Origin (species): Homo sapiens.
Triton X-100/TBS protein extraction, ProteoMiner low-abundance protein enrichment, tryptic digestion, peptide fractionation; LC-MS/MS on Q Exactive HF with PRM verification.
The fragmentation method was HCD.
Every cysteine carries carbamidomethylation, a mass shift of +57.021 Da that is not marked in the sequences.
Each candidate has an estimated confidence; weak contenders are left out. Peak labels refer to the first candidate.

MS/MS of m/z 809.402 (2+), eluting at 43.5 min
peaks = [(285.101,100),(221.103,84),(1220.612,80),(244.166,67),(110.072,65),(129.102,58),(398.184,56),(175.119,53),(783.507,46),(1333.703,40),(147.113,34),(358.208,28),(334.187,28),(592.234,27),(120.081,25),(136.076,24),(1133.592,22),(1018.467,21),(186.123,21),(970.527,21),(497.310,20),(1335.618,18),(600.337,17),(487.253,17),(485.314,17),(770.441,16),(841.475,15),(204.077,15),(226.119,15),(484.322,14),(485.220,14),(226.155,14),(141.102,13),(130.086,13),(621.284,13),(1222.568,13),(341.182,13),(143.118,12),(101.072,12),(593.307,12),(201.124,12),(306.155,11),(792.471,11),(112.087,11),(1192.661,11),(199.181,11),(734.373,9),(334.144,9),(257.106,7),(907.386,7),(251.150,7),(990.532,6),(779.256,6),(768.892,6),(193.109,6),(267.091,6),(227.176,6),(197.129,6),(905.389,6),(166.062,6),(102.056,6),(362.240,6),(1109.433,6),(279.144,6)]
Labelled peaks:
y1: 147.113
y2: 244.166
y3: 358.208
y4: 487.253
y5: 600.337
y7: 770.441
y8: 841.475
y9: 970.527
y10: 1133.592
y11: 1220.612
y12: 1333.703
b2: 285.101
b3: 398.184
b4: 485.220
b8: 905.389
b9: 1018.467
y1-H2O: 129.102
y1-NH3: 130.086
y2-H2O: 226.155
y3-NH3: 341.182
b2-CH4SO: 221.103
b2-H2O: 267.091
b3-CH4SO: 334.187
a2: 257.106
int(IL-CO): 199.181
int(IS): 201.124
int(IL): 227.176
int(HI): 251.150
immonium E: 102.056
immonium H: 110.072
immonium Y: 136.076
Rank 1: M(+15.99)HISYEAGILENPK
Conf.: 0.99
Chemical formula: C71H112N18O23S
Theoretical neutral mass: 1616.7868 Da
Explained intensity: 66%
Backbone bonds with an ion: 12 of 13
Order not shown by the fragments: M1-H2